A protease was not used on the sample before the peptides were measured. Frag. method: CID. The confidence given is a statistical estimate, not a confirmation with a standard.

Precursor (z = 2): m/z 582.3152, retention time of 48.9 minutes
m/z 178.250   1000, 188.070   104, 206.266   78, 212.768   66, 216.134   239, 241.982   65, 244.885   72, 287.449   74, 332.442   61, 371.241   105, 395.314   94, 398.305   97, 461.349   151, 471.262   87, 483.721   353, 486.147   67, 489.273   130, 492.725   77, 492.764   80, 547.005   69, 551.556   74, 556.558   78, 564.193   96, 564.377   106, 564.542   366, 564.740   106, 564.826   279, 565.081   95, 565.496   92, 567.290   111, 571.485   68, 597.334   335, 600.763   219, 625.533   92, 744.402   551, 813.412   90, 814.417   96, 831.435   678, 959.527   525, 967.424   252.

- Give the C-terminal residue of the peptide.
  Tryptophan [W].

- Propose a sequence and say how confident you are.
  RITPEFSKW (confidence 99%)

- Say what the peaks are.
  831.44 b7 | 744.40 b6 | 959.53 b8 | 597.33 b5 | 567.29 y4 | 371.24 b3 | 471.26 b8-H2O++

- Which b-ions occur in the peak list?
  b3, b5, b6, b7 and b8.

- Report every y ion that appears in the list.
  y4.